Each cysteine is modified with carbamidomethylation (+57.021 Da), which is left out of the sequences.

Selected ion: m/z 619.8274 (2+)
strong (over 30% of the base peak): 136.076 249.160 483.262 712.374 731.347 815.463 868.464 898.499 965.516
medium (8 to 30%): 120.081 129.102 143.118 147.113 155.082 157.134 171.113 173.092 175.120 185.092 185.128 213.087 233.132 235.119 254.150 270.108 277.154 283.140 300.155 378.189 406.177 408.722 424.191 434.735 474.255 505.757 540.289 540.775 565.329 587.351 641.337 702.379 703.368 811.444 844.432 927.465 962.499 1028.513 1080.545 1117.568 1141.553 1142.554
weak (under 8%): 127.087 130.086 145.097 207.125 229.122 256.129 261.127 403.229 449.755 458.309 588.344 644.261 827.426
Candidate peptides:
1. YIM[Oxidation]LDEVIAR (prob. 99%)
PTMs: oxidation on M3; Calculated monoisotopic mass: 1237.6377 Da; Precursor error: +2.1 ppm; Backbone bonds with an ion: 6 of 9; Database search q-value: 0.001; Stretches of unproven order: Y1-I2, V7-A9
Labelled peaks: 136.076 Y immonium, 175.120 y1, 249.160 a2, 277.154 b2, 406.177 b3-H2O, 424.191 b3, 458.309 y4, 587.351 y5, 702.379 y6, 815.463 y7, 898.499 y8-CH4SO, 962.499 y8

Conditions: Recorded for this sample: organism: Metallosphaera javensis; material: whole cells; treatment: none (host monoculture). The protein sample was treated with trypsin for digestion. Instrument = Orbitrap Exploris 480; fragmentation = HCD.